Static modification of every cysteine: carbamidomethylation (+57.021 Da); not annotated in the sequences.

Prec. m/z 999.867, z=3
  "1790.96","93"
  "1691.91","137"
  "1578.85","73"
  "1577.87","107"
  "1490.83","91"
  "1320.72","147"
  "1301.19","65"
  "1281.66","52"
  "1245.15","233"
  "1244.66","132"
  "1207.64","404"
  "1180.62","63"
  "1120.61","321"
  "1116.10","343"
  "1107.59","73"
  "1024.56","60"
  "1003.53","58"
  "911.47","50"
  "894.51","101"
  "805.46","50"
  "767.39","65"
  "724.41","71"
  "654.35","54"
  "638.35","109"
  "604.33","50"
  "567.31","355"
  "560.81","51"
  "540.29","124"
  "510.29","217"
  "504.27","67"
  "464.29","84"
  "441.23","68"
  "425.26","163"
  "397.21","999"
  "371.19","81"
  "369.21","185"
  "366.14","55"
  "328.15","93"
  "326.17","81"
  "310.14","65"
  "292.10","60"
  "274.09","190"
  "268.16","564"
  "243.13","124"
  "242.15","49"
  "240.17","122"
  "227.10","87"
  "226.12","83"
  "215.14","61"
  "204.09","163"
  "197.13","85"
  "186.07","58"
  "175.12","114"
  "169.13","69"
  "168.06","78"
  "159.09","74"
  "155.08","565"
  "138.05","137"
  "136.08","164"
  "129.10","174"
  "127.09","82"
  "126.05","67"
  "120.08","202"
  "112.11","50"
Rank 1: (+26)-AGLELGAEPETIVNSGLISPEGLAIDHIR
Confidence: very likely, 90%
Lower-ranked matches: none in contention
Calculated monoisotopic mass: 2996.5819 Da
Share of listed intensity explained: 68%
Cleavages seen: 17 of 28
Protein: Nidogen-2 (NID2, Q14112)
Location: 1169-1197
Species: Homo sapiens
Stretches of unproven order: A1-G2, P9-V13, G16-L17, P20-E21, G22-L23, A24-D26, H27-I28
Peak identities: 175.12 y1+, 425.26 y3+, 724.41 y6+, 894.51 y8+, 1120.61 y10+, 560.81 y10++, 604.33 y11++, 1320.72 y12+, 1490.83 y14+, 1577.87 y15+, 1691.91 y16+, 1116.10 y21++, 1180.62 y22++, 1244.66 y24++, 1301.19 y25++, 155.08 b2+, 268.16 b3+, 397.21 b4+, 510.29 b5+, 567.31 b6+, 638.35 b7+, 767.39 b8+, 1107.59 y21-NH3++, 127.09 a2+, 240.17 a3+, 369.21 a4+, 197.13 int. TI-H2O, 215.14 int. TI, 227.10 int. EP, 242.15 int. LGA, 243.13 int. LE, 310.14 int. PET-H2O, 328.15 int. PET, 371.19 int. ELGA, 441.23 int. PETI, 1245.15 y24++ iso1

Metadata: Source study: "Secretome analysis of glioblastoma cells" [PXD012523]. The sample originates from Homo sapiens. Recorded for this sample: strain: LN308 glioblastoma cell line; material: conditioned medium (secretome); medium: serum-free DMEM; extract: ethanol-precipitated proteins, tryptic digest. Proteolytic enzyme: trypsin. The measurements used Q Exactive as the mass spectrometer and HCD for fragmentation.